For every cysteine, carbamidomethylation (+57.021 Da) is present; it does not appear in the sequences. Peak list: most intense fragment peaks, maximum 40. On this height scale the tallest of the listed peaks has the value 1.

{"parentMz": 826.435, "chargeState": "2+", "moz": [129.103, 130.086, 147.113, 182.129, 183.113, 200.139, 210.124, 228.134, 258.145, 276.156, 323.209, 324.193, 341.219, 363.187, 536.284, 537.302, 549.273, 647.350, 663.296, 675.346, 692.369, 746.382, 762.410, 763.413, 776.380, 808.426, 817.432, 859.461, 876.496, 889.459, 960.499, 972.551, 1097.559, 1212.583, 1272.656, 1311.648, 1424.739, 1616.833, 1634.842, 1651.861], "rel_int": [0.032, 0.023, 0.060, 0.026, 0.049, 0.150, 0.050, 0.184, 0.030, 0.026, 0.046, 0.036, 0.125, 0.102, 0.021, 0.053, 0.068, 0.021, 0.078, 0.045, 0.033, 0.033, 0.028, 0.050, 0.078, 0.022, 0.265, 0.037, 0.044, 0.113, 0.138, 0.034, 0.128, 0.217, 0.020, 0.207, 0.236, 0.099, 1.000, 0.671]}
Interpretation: QVIVDHALINGESEK
Probability correct: 99%
Modified residues: none
Calculated mass: 1650.8577 Da
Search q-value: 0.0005
Neutral mass: 1650.855 Da
Marked peaks:
147.113	y1
276.156	y2
363.187	y3
663.296	y6
776.380	y7
889.459	y8
960.499	y9
1097.559	y10
1212.583	y11
1311.648	y12
1424.739	y13
762.410	y14++
228.134	b2
341.219	b3
692.369	b6
763.413	b7
876.496	b8
129.103	y1-H2O
130.086	y1-NH3
258.145	y2-H2O
210.124	b2-H2O
323.209	b3-H2O
324.193	b3-NH3
537.302	b5-H2O
675.346	b6-NH3
746.382	b7-NH3
859.461	b8-NH3
972.551	b9-NH3
1272.656	b12-NH3
200.139	a2
817.432	precursor-H2O++
1651.861	precursor

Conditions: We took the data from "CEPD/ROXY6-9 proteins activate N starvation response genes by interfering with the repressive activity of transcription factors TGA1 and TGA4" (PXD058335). The sample was obtained from Arabidopsis thaliana. Recorded for this sample: strain: Col-0; material: root; treatment: biotin 150 µM, 1 h; extract: streptavidin pull-down of biotinylated proteins. The peptides result from digestion with trypsin. The data come from Q Exactive HF. Multiply charged fragments may be listed at their singly charged m/z, since the data were charge-deconvoluted.